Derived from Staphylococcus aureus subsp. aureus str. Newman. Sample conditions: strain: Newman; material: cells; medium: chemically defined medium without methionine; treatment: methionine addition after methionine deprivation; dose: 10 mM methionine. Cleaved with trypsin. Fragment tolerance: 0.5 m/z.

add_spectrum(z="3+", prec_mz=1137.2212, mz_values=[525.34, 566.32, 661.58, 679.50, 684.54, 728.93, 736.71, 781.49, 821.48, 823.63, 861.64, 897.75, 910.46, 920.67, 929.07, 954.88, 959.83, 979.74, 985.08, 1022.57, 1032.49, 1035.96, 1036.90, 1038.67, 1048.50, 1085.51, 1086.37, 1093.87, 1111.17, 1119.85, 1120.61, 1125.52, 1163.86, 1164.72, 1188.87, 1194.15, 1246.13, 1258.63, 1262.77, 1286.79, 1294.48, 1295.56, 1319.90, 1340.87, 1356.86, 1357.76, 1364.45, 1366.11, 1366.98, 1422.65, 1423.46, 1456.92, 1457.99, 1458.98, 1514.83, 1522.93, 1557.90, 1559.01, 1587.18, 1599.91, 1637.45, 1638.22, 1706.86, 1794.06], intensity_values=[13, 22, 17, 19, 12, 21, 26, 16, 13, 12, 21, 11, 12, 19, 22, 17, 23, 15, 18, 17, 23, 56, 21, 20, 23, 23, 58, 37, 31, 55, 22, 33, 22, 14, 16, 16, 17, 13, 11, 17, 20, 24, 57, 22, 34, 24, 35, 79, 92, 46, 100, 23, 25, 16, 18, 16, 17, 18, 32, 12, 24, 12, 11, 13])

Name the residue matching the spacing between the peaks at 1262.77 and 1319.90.
The interval measures 57.13 and matches glycine (G), residue mass 57.02.

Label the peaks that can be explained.
684.54: y7; 821.48: y8 +H; 920.67: y9 +V; 1163.86: y11 +EN; 1262.77: y12 +V; 1319.90: y13 +G; 1456.92: y14 +H; 1706.86: y16 +SY; 1794.06: y17 +S; 897.75: y17^2+; 1035.96: y19^2+ +YL; 1194.15: y22^2+ +MAD; 1258.63: y23^2+ +E; 1294.48: y24^2+ +A; 1366.11: y26^2+ +GS; 1422.65: y27^2+ +I; 1522.93: y29^2+ +TV; 1587.18: y31^2+ +GA; 1637.45: y32^2+ +T; 566.32: b6; 679.50: b7 +I; 736.71: b8 +G; 823.63: b9 +S; 1340.87: b14; 1188.87: b23^2+; 1295.56: b25^2+ +NV; 1457.99: b28^2+ +HGM; 1514.83: b29^2+ +N; 1599.91: b31^2+ +IG; 1119.85: y21-H2O^2+; 661.58: b7-H2O; 1164.72: y11 iso1

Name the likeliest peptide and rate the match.
  K(+8.01)TGATVIGSAEMADYLSSYHGVENVHGMNIGGK(+8.01) (prob. 0.99)

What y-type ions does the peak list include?
y7, y8, y9, y11, y12, y13, y14, y16, y17, y19, y22, y23, y24, y26, y27, y29, y31 and y32.

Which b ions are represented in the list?
b6, b7, b8, b9, b14, b23, b25, b28, b29 and b31.

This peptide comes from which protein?
UPF0173 metal-dependent hydrolase NWMN_1601 (NWMN_1601, A6QHP1), residues 63 to 95.

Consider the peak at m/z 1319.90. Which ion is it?
Peak m/z 1319.90 -> y13: the last 13 residues (GVENVHGMNIGGK), charge 1+.